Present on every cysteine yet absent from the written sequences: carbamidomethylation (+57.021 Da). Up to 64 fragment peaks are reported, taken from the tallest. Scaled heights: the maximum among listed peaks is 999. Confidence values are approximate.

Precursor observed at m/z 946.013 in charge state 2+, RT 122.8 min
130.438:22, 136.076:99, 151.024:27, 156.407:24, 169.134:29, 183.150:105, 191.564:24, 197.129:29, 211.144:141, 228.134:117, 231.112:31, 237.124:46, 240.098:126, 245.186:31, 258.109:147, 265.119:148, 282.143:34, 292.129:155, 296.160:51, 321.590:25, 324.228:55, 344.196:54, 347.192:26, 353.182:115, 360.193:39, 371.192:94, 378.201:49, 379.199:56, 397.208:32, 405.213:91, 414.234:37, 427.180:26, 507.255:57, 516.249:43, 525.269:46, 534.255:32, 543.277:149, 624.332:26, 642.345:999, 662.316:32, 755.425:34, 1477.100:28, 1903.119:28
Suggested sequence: EQIYQIFTLLPPTTQV
Match probability: 90%
Calculated monoisotopic mass: 1890.0139 Da
Intensity explained: 72%
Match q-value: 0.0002
Protein: ATP-dependent RNA helicase eIF4A (TIF1, P10081)
Residues: 182-197
Measured neutral mass: 1890.011 Da
Residues whose order the peaks leave open: E1-Q2, I6-L9, P11-T13, T14-V16
Assigned peaks:
y(3)	347.192
y(6)	642.345
y(7)	755.425
b(2)	258.109
b(3)	371.192
b(4)	534.255
b(5)	662.316
y(2)-H2O	228.134
y(6)-H2O	624.332
b(2)-H2O	240.098
b(3)-H2O	353.182
b(4)-H2O	516.249
LP-CO internal	183.150
LP internal	211.144
YQ internal	292.129
PPT internal	296.160
LLP internal	324.228
PPTT internal	397.208
QIY internal	405.213
PPTTQ internal	525.269
immonium Y	136.076

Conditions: This sample is of Saccharomyces cerevisiae origin. Recorded for this sample: medium: YPD. Proteins were subjected to digestion with trypsin. What were the spectra measured on? Q Exactive HF.